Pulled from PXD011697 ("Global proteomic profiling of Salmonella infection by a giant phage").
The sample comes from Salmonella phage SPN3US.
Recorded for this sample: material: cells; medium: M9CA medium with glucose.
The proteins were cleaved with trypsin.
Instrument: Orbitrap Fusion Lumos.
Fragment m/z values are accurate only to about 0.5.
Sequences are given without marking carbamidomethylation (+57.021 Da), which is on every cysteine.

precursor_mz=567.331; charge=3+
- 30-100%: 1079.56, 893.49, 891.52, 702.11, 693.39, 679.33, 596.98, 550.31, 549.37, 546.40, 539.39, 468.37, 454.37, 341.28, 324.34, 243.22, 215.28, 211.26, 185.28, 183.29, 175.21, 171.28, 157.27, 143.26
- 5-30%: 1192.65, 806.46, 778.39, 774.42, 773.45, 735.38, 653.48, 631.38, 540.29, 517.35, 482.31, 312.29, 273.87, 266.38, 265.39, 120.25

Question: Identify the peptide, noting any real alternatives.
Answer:
1. AILPILWSLFPHHR 0.99

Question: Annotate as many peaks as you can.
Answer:
175.21	y1 +R
312.29	y2 +H
546.40	y4 +PH
273.87	y4++
693.39	y5 +F
806.46	y6 +L
893.49	y7 +S
1079.56	y8 +W
1192.65	y9 +L
596.98	y9++
653.48	y10++ +I
702.11	y11++ +P
468.37	y11+++
185.28	b2 +AI
157.27	a2
120.25	imm F

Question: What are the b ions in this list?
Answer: b2.

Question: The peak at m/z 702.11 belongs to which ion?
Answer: m/z 702.11 is y11++: the last 11 residues (PILWSLFPHHR), charge 2+.

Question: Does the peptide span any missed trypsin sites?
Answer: Missed sites: 0.